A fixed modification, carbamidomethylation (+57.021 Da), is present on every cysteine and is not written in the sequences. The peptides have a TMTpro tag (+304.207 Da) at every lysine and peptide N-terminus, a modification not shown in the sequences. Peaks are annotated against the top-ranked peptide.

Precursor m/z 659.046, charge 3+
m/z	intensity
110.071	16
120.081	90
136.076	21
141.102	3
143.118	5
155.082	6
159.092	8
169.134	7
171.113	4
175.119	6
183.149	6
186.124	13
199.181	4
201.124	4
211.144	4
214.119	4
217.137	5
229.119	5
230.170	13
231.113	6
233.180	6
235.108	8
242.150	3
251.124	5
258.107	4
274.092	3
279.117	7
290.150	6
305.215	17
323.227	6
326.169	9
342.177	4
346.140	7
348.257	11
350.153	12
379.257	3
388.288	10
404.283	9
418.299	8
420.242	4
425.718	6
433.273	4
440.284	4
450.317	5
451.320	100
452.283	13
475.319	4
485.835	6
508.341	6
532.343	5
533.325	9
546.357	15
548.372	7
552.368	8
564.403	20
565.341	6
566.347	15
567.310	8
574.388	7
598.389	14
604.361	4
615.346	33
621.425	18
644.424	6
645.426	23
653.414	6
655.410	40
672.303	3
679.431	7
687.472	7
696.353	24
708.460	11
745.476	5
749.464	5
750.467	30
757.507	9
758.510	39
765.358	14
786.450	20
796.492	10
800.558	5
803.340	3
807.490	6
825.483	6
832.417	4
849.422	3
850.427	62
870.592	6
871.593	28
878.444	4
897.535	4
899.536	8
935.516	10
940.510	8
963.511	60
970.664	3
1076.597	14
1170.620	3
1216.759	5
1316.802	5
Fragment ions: y_1 at 451.320, immonium F at 120.081, b_5 at 850.427, b_6 at 963.511, y_3 at 655.410, b_3 at 696.353, y_4 at 786.450, whole tag at 305.215, b_7 at 1076.597, y_2 at 598.389, b_1 at 452.283, a_6 at 935.516, b_2 at 567.310, y_5 at 899.536, b_5-H2O at 832.417
Ranking:
1. FDEPGLILMGFK (99%)
Molecular formula: C81[13C]14H149N15[15N]4O23S
Cleavages seen: 10 of 11
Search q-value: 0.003
Precursor neutral mass: 1974.116 Da
Residues the ladder does not order: P4-G5

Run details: Derived from Rattus norvegicus. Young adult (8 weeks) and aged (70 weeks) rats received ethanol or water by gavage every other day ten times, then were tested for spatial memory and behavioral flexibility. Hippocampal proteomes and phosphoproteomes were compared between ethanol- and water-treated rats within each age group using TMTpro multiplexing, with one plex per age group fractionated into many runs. The sample: material: hippocampus; time: young adult (8 weeks old at start); tmt mix: ethanol gavage and water gavage rats; fraction: 13. Digestion of the proteins employed trypsin. The instrument in this experiment was Q Exactive HF.